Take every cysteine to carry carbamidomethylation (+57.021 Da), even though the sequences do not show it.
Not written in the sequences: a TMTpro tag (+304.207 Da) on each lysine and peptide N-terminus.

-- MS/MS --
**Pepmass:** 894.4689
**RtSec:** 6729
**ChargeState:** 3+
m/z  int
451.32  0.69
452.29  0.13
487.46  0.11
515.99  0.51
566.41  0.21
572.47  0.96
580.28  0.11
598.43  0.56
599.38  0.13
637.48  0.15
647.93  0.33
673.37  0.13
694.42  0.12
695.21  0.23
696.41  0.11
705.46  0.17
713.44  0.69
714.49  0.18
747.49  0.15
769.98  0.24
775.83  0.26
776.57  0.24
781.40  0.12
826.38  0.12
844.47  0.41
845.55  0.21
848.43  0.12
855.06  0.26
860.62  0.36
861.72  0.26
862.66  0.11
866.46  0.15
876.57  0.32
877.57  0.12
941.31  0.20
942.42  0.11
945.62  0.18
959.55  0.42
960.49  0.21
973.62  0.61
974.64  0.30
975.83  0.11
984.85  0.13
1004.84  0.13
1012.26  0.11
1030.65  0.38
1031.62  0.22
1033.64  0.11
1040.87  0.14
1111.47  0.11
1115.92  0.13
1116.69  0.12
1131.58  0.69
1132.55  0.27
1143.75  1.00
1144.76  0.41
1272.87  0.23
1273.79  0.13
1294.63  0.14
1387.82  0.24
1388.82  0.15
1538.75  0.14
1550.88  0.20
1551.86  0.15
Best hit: LLTDILGIEDYN[+0.9840]GDMDFK
Confidence: very likely, 90%
Chemical formula: C108[13C]14H191N21[15N]4O39S
Share of listed intensity explained: 77%
Bond coverage: 13 of 17
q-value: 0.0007
Source protein: Polyribonucleotide nucleotidyltransferase 1, mitochondrial (PNPT1, Q8TCS8)
Taxon: Homo sapiens
Residues the ladder does not order: L1-D4, N12-G13
Ion assignments: 451.32 -> y1; 452.29 -> y1 iso1; 515.99 -> b7(2+); 566.41 -> y7(2+); 572.47 -> b8(2+); 598.43 -> y2; 599.38 -> y2 iso1; 647.93 -> y8(2+); 694.42 -> b10(2+); 705.46 -> y9(2+); 713.44 -> y3; 714.49 -> y3 iso1; 747.49 -> b4; 769.98 -> y10(2+); 775.83 -> b11(2+); 826.38 -> y11(2+) or y4-H2O; 844.47 -> y4; 845.55 -> y4 iso1; 855.06 -> y12(2+); 860.62 -> b5; 945.62 -> a6; 959.55 -> y5; 960.49 -> y5 iso1; 973.62 -> b6; 974.64 -> b6 iso1; 1030.65 -> b7; 1031.62 -> b7 iso1; 1033.64 -> b16-H2O(2+); 1131.58 -> y7; 1143.75 -> b8; 1144.76 -> b8 iso1; 1272.87 -> b9; 1273.79 -> b9 iso1; 1294.63 -> y8; 1387.82 -> b10; 1388.82 -> b10 iso1; 1538.75 -> y10; 1550.88 -> b11; 1551.86 -> b11 iso1

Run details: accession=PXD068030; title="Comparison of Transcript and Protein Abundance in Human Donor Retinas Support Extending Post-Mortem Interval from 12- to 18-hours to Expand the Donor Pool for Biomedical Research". Sampled organism(s): Homo sapiens. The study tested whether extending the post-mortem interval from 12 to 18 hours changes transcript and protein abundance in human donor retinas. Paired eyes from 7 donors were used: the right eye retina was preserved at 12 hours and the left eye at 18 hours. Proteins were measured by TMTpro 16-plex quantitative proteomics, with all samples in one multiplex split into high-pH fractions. Conditions of this sample: material: retina (macular punch inferior to fovea); mixed in multiplex: post-mortem interval 12 h and 18 h, 7 donors; fraction: high pH fraction 29% acetonitrile. The peptides come from proteins digested with trypsin. For these measurements the instrument was Orbitrap Eclipse and fragmentation was done by CID. Low-resolution MS/MS; allow 0.5 m/z on fragment masses.